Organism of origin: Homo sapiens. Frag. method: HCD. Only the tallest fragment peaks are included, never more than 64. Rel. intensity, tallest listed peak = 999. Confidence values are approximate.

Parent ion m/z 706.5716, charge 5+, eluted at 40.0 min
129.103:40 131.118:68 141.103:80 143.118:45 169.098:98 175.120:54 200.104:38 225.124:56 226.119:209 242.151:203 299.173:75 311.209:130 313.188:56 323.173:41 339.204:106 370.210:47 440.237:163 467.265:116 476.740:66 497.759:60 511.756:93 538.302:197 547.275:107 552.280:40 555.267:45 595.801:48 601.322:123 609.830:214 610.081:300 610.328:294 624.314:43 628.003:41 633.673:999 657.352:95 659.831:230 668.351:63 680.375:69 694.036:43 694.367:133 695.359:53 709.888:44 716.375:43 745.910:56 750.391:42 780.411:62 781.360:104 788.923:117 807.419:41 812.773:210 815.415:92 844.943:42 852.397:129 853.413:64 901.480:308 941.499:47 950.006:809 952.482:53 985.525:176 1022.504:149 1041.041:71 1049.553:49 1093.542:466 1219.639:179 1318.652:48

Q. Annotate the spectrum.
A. {"175.120": "y1", "440.237": "y3", "555.267": "y4", "668.351": "y5", "815.415": "y6", "952.482": "y7", "476.740": "y7++", "1219.639": "y10", "610.328": "y10++", "709.888": "y12++", "788.923": "y14++", "901.480": "y16++", "601.322": "y16+++", "950.006": "y17++", "633.673": "y17+++", "985.525": "y18++", "657.352": "y18+++", "1049.553": "y19++", "812.773": "y23+++", "242.151": "b2", "313.188": "b3", "750.391": "b7", "807.419": "b8", "1022.504": "b11", "511.756": "b11++", "1093.542": "b12", "547.275": "b12++", "595.801": "b13++", "1318.652": "b15", "659.831": "b15++", "716.375": "b16++", "941.499": "y17-NH3++", "1041.041": "y19-NH3++", "225.124": "b2-NH3", "467.265": "b5-H2O", "141.103": "internal AP-CO", "169.098": "internal AP", "200.104": "internal QA", "226.119": "internal PQ", "299.173": "internal GIQ", "323.173": "internal PPQ", "339.204": "internal PAGI", "370.210": "internal AGIQ", "538.302": "internal PAGIQA", "552.280": "internal PPQSAA"}

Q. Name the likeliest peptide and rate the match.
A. LQAATHQGSGAAPAGIQAPPQSAAKPGLHFIDQHR
Estimated probability: 99%

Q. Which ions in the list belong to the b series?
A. b2, b3, b7, b8, b11, b12, b13, b15 and b16.